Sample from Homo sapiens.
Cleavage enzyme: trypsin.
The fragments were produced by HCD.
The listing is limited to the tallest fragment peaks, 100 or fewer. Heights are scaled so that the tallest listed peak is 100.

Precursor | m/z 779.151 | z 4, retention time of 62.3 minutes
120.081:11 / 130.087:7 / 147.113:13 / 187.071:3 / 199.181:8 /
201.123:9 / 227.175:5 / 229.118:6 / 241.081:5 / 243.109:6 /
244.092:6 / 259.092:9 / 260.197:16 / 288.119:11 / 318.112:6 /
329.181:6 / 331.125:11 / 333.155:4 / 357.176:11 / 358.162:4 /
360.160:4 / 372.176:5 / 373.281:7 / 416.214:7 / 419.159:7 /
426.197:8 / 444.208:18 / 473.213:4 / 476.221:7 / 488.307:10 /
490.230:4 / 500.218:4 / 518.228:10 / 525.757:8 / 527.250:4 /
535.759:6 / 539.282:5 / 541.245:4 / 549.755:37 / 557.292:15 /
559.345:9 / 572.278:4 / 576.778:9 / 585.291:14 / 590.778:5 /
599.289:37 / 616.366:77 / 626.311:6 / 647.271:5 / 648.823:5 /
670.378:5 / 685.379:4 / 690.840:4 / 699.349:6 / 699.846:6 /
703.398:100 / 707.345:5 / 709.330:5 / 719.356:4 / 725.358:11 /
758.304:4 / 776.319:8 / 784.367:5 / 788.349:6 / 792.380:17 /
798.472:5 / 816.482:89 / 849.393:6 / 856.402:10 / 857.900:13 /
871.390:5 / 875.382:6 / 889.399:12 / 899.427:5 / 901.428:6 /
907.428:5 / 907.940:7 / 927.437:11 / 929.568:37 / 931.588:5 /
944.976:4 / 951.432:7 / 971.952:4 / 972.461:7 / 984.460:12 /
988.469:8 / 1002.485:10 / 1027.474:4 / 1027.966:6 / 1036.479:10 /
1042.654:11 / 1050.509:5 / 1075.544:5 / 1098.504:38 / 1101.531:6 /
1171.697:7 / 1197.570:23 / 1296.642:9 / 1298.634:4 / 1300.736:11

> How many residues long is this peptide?
It contains 29 residues.

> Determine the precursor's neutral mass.
3112.575 Da, where the mass equals 4 times (m/z − 1.00728).

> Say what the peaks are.
120.08  imm F
130.09  y1-NH3
147.11  y1
187.07  internal GE
199.18  internal LI-CO
201.12  internal VT
227.18  internal LI
229.12  internal VE
241.08  internal EE-H2O
243.11  internal AGN
244.09  internal GAD
259.09  internal EE
260.20  y2
288.12  internal TGE
318.11  internal GEM
329.18  internal LSGA
331.13  internal SGAD
357.18  internal GADI
358.16  internal VEE
360.16  internal EMV
372.18  internal EEL
373.28  y3
419.16  internal TGEM
488.31  y4
541.25  b10-NH3++
549.76  b10++
559.35  y5
590.78  b11-NH3++
599.29  b11++
616.37  y6
648.82  b12++
690.84  b13-NH3++
699.35  b13++
699.85  b13++ 13C
703.40  y7
707.35  b6-H2O
709.33  internal PEHTIM
725.36  b6
792.38  b15++
798.47  y8-H2O
816.48  y8
849.39  b16-NH3++
856.40  b7
857.90  b16++
907.43  b17++
927.44  b8
929.57  y9
971.95  b18++
972.46  b18++ 13C
984.46  b9
1027.47  b19-H2O++
1027.97  b19-NH3++
1036.48  b19++
1042.65  y10
1098.50  b10
1171.70  y11
1197.57  b11
1296.64  b12
1300.74  y12

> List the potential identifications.
FPEHTIMAGNVVTGEMVEELILSGADIIK
Estimated confidence: confident, 99%

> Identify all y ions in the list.
y1, y2, y3, y4, y5, y6, y7, y8, y9, y10, y11 and y12.